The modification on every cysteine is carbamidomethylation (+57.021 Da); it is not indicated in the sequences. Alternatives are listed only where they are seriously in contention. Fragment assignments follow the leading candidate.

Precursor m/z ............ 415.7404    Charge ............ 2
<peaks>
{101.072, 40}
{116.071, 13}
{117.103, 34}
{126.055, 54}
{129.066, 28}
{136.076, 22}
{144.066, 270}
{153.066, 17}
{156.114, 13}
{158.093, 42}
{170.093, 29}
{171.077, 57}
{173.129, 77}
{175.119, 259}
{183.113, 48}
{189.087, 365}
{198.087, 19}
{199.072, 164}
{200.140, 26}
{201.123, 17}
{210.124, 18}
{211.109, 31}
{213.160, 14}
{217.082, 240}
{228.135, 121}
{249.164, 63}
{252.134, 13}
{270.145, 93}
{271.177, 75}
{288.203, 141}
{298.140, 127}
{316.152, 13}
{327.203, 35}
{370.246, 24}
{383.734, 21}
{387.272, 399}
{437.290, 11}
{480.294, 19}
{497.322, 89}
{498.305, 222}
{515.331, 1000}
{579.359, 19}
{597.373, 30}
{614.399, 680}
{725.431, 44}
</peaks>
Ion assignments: 515.33 is y4 | 614.40 is y5 | 387.27 is y3 | 189.09 is a2 | 175.12 is y1 | 217.08 is b2 | 498.31 is y4-NH3 | 199.07 is b2-H2O | 288.20 is y2 | 298.14 is b3-H2O | 228.14 is internal VQ | 497.32 is y4-H2O | 173.13 is internal TV-CO | 271.18 is y2-NH3 | 183.11 is internal TV-H2O | 158.09 is y1-NH3 | 101.07 is Imm-Q | 327.20 is internal VQV | 597.37 is y5-NH3 | 200.14 is internal VQ-CO | 370.25 is y3-NH3 | 201.12 is internal TV | 213.16 is internal VL | 316.15 is b3
Proposed peptide: DTVQVLR (0.99)
Modified residues: none
Formula: C35H63N11O12
Explained intensity: 83%
Cleavages seen: 5 of 6
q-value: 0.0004
From protein: Kinesin-like protein (Tb10.61.1750, Q388B7)
Protein positions: 409-415
Residues whose order the peaks leave open: D1-T2

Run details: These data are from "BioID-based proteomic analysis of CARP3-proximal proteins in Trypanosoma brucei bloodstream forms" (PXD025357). The sample was obtained from Trypanosoma brucei. Experimental condition: material: cells; time: bloodstream form. Digested with trypsin. Instrument for these spectra: Q Exactive. Multiply charged fragments may be listed at their singly charged m/z, since the data were charge-deconvoluted.